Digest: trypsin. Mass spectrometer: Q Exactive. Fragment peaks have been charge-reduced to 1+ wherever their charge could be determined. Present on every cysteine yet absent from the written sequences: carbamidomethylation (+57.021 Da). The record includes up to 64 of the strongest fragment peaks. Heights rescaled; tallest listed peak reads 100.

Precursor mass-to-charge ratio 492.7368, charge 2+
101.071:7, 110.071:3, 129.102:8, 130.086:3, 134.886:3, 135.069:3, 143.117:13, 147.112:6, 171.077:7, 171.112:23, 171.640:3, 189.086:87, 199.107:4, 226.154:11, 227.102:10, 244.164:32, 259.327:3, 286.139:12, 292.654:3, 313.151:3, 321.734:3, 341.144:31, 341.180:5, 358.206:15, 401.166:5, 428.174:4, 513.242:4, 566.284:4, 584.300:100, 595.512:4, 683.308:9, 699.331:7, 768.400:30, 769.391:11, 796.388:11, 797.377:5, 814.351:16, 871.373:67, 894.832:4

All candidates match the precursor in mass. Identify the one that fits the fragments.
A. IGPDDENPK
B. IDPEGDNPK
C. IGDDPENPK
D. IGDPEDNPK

C; IGDDPENPK. The counts of b and y ions that match are 6 for A, 4 for B, 11 for C and 8 for D.

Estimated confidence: high
Ions assigned:
- y1-H2O, 129.102
- y1-NH3, 130.086
- a2, 143.117
- y1, 147.112
- b2, 171.112
- int. PE-CO, 199.107
- y2-H2O, 226.154
- int. PE, 227.102
- y2, 244.164
- b3, 286.139
- y5²⁺, 292.654
- int. PEN, 341.144
- y3-NH3, 341.180
- y3, 358.206
- b4, 401.166
- y5-H2O, 566.284
- y5, 584.300
- y6, 699.331
- y7, 814.351
- y8, 871.373